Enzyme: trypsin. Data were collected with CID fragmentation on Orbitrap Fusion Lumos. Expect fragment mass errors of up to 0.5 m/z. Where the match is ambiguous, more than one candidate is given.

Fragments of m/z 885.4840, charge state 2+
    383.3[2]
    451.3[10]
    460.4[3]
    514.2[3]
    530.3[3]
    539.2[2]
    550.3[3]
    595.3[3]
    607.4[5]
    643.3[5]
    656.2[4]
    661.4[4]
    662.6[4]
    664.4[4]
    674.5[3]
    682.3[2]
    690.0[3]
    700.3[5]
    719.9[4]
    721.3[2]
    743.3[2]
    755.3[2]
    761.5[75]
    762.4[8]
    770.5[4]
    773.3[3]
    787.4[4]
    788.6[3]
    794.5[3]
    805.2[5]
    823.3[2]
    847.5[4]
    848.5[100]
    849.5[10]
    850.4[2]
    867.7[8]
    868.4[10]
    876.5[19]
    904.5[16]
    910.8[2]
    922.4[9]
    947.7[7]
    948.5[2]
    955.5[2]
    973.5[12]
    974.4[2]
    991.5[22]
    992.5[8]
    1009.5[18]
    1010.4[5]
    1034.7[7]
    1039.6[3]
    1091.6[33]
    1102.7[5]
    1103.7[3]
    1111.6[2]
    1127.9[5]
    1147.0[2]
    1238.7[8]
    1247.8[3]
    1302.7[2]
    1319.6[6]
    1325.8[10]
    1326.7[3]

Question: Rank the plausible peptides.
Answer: TETISFGSVSPGGVK[TMTpro]
Posterior probability: 99%

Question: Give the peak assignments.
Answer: 451.3 y1; 550.3 y2; 607.4 y3; 664.4 y4; 761.5 y5; 848.5 y6; 947.7 y7; 1034.7 y8; 1091.6 y9; 1238.7 y10; 1325.8 y11; 719.9 y12^2+; 770.5 y13^2+; 922.4 b9; 1009.5 b10; 1319.6 b14; 514.2 b5-18; 661.4 b6-18; 904.5 b9-18; 991.5 b10-18; 876.5 precursor-18^2+; 762.4 y5 M+1; 849.5 y6 M+1; 948.5 y7 M+1; 992.5 b10-18 M+1; 1010.4 b10 M+1; 1326.7 y11 M+1

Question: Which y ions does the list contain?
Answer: y1, y2, y3, y4, y5, y6, y7, y8, y9, y10, y11, y12 and y13.

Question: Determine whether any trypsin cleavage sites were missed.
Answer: No.

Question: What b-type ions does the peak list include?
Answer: b9, b10 and b14.